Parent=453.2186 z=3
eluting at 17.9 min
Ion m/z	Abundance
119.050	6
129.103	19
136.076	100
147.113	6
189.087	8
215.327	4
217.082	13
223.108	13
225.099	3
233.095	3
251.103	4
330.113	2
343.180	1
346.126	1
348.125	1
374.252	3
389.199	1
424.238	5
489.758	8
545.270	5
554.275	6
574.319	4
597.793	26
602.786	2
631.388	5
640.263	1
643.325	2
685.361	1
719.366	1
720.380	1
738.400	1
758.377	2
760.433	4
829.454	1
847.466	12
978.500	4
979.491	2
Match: YSEMSEEKRAK - very strong
PTMs: none
Mass error: -0.3 ppm
Explained intensity: 88%
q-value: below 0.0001
Assigned peaks: 129.10 = y(1)-H2O, 136.08 = Imm-Y, 147.11 = y(1), 189.09 = SE-CO internal, 217.08 = SE internal, 223.11 = a(2), 233.10 = b(2)-H2O, 251.10 = b(2), 330.11 = SEM-H2O internal, 346.13 = SEE internal, 348.13 = SEM internal, 374.25 = y(3), 424.24 = y(7)++, 489.76 = y(8)++, 545.27 = y(9)-H2O++, 554.28 = y(9)++, 597.79 = y(10)++, 631.39 = y(5), 760.43 = y(6), 829.45 = y(7)-H2O, 847.47 = y(7), 978.50 = y(8)

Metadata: Sample source (organism): Mus musculus. Conditions of this sample: material: nuclear extract; extract: GFP-trap immunoprecipitate. Digest: trypsin. MS2 spectra: HCD, acquired on Q Exactive HF-X.